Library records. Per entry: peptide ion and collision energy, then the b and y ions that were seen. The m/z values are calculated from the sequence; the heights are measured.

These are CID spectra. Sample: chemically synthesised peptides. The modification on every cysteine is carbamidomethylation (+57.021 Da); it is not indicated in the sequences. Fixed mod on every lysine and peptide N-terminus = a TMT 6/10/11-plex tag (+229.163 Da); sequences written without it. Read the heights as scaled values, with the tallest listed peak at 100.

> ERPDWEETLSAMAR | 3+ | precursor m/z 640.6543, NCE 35
'258.161','2' b2 2+
'306.687','2' b3 2+
'324.679','1' y6 2+
'359.213','4' b1
'364.200','100' b4 2+
'377.197','5' y3
'448.234','7' y4
'457.240','5' b5 2+
'504.245','3' y9 2+
'515.314','2' b2
'521.761','13' b6 2+
'535.266','21' y5
'586.283','27' b7 2+
'597.285','3' y10 2+
'612.367','9' b3
'648.350','11' y6
'654.798','1' y11 2+
'693.349','12' b9 2+
'703.324','2' y12 2+
'727.394','13' b4
'736.865','15' b10 2+
'749.397','19' y7
'772.383','24' b11 2+
'781.375','3' y13 2+
'837.903','12' b12 2+
'873.422','12' b13 2+
'878.440','15' y8
'1007.483','4' y9
'1042.516','1' b6
'1193.562','31' y10
'1405.642','1' y12

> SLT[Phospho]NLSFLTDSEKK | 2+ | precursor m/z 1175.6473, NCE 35
'376.276','7' y1
'430.286','10' b2
'611.300','5' b3
'639.887','2' y7 2+
'713.421','4' y8 2+
'725.343','6' b4
'733.534','24' y2
'756.937','2' y9 2+
'813.479','3' y10 2+
'838.427','14' b5
'862.576','9' y3
'870.501','12' y11 2+
'925.459','4' b6
'949.608','100' y4
'961.008','4' y12 2+
'988.013','75' b13 2+
'1017.550','6' y13 2+
'1064.635','17' y5
'1072.528','7' b7
'1165.683','8' y6
'1185.612','4' b8
'1278.767','12' y7
'1286.660','4' b9
'1401.686','28' b10
'1425.835','12' y8
'1512.867','22' y9
'1617.761','2' b12
'1625.951','9' y10
'1739.994','21' y11
'1975.019','2' b13

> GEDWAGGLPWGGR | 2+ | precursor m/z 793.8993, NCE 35
'287.192','1' b1
'416.234','10' b2
'531.261','79' b3
'572.294','18' y5
'685.378','5' y6
'717.341','12' b4
'742.399','5' y7
'799.421','5' y8
'845.399','4' b6
'870.458','13' y9
'902.421','20' b7
'1015.505','38' b8
'1056.537','100' y10
'1112.557','1' b9
'1171.564','9' y11
'1298.637','3' b10
'1300.607','2' y12
'1355.658','1' b11
'1412.680','3' b12

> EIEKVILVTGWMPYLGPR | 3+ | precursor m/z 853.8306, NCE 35
'359.213','2' b1
'479.802','4' b4 2+
'529.337','16' b5 2+
'585.879','23' b6 2+
'601.339','2' b3
'642.421','30' b7 2+
'691.955','30' b8 2+
'695.371','2' y12 2+
'702.393','11' y6
'742.479','20' b9 2+
'770.989','100' b10 2+
'801.447','2' y14 2+
'833.434','71' y7
'864.029','2' b11 2+
'929.549','11' b12 2+
'980.076','2' y15 2+
'1019.513','9' y8
'1044.598','4' y16 2+
'1057.666','2' b5
'1059.607','4' b14 2+
'1076.535','21' y9
'1101.140','4' y17 2+
'1170.750','4' b6
'1177.582','14' y10
'1276.651','7' y11
'1389.735','5' y12
'1502.819','2' y13

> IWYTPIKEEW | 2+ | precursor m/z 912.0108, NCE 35
'343.254','41' b1
'529.334','35' b2
'680.923','27' b7 2+
'692.397','44' b3
'745.445','35' b8 2+
'793.445','53' b4
'809.966','72' b9 2+
'820.440','20' y4
'890.497','26' b5
'933.524','4' y5
'1003.581','10' b6
'1030.577','100' y6
'1131.625','50' y7
'1294.688','45' y8
'1480.767','70' y9

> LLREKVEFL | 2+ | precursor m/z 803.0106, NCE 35
'343.254','5' b1
'456.338','3' b2
'549.874','10' b5 2+
'575.345','2' y7 2+
'599.408','12' b6 2+
'612.439','4' b3
'631.887','5' y8 2+
'663.929','100' b7 2+
'737.463','36' b8 2+
'741.482','10' b4
'864.539','8' y5
'993.582','3' y6
'1098.740','1' b5
'1149.683','2' y7
'1197.808','1' b6
'1262.767','3' y8
'1326.851','1' b7

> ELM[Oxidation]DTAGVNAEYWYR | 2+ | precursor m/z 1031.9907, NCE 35
'472.297','14' b2
'687.325','43' y4
'734.359','43' b4
'1157.537','29' y9
'1228.575','14' y10
'1329.622','100' y11
'1376.656','14' b11

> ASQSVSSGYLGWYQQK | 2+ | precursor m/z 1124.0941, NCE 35
'376.276','13' y1
'388.239','7' b2
'504.334','14' y2
'516.298','18' b3
'603.330','26' b4
'632.393','18' y3
'657.856','2' y8 2+
'702.398','35' b5
'789.430','24' b6
'795.456','48' y4
'822.933','1' y12 2+
'866.449','1' y13 2+
'876.462','18' b7
'933.484','20' b8
'973.994','3' y15 2+
'981.536','22' y5
'1038.557','100' y6
'1096.547','56' b9
'1151.641','45' y7
'1209.631','60' b10
'1266.653','25' b11
'1314.704','20' y8
'1371.726','39' y9
'1452.732','30' b12
'1458.758','29' y10
'1545.790','70' y11
'1615.795','18' b13
'1644.858','12' y12
'1731.890','18' y13
'1743.854','15' b14
'1859.949','3' y14
'1871.913','16' b15
'1946.981','10' y15

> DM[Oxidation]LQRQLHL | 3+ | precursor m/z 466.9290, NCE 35
'269.161','9' y2
'345.197','11' b1
'445.242','6' b5 2+
'492.233','4' b2
'509.271','15' b6 2+
'527.795','9' y8 2+
'565.813','100' b7 2+
'634.343','51' b8 2+

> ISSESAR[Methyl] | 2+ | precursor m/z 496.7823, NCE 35
'189.135','28' y1
'238.627','1' y4 2+
'260.172','4' y2
'343.254','13' b1
'347.204','30' y3
'430.286','81' b2
'476.246','100' y4
'517.318','4' b3
'563.278','49' y5
'646.361','36' b4
'650.310','31' y6
'733.393','20' b5
'804.430','43' b6

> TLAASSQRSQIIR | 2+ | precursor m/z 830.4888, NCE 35
'288.203','3' y2
'331.218','15' b1
'401.287','3' y3
'444.302','23' b2
'494.288','3' y8 2+
'515.339','31' b3
'522.804','5' b8 2+
'529.346','10' y4
'537.804','5' y9 2+
'566.320','5' b9 2+
'573.323','10' y10 2+
'586.376','33' b4
'608.841','8' y11 2+
'616.378','36' y5
'630.349','36' b10 2+
'665.383','10' y12 2+
'673.408','18' b5
'686.891','26' b11 2+
'743.433','87' b12 2+
'760.440','10' b6
'772.479','13' y6
'888.499','13' b7
'900.537','10' y7
'987.569','5' y8
'1044.600','15' b8
'1074.601','5' y9
'1131.632','5' b9
'1145.639','8' y10
'1216.676','8' y11
'1259.691','5' b10
'1329.760','5' y12
'1372.775','10' b11
'1485.859','100' b12

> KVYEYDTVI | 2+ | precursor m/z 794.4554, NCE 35
'489.805','11' b4 2+
'571.337','8' b5 2+
'587.428','2' b1
'628.850','100' b6 2+
'679.374','84' b7 2+
'686.497','2' b2
'728.908','56' b8 2+
'849.560','2' b3
'978.602','3' b4
'1141.666','2' b5
'1256.693','3' b6
'1357.740','2' b7